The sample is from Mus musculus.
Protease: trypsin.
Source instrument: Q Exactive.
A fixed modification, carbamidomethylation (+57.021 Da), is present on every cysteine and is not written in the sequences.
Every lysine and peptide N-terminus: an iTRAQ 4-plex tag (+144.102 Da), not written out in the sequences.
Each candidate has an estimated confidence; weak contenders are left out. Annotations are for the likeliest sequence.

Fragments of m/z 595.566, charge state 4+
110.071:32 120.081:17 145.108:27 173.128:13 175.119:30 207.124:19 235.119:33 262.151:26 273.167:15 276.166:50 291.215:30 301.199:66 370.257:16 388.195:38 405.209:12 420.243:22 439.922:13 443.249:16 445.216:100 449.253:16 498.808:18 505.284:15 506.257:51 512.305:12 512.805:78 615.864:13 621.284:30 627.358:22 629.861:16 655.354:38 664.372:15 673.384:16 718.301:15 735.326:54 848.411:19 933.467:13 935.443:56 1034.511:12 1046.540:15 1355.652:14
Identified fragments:
175.119 → y_1 +R
276.166 → y_2 +T
405.209 → y_3 +E
506.257 → y_4 +T
621.284 → y_5 +D
735.326 → y_6 +N
848.411 → y_7 +L
935.443 → y_8 +S
1034.511 → y_9 +V
1355.652 → y_12 +PHS
273.167 → b_1 +Q
388.195 → b_2 +D
445.216 → b_3 +G
655.354 → b_5 +PL
512.805 → b_7^2 +PK
629.861 → b_9^2 +PH
420.243 → b_9^3
449.253 → b_10^3 +S
718.301 → y_6-17
664.372 → b_10-18^2
627.358 → a_5
207.124 → int PH-28
235.119 → int PH
370.257 → int PK
110.071 → Imm-H
145.108 → tag ion
Candidate sequences:
1. QDGPLPKPHSVSLNDTETR [0.99]
Elemental formula: C96[13C]6H167N29[15N]2O34
Share of listed intensity explained: 75%
Cleavages seen: 15 of 18
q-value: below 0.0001
Source protein: Vesicle-associated membrane protein-associated protein A (Vapa, Q9WV55)
Location: 155-173
Species: Mus musculus
Observed mass: 2378.235 Da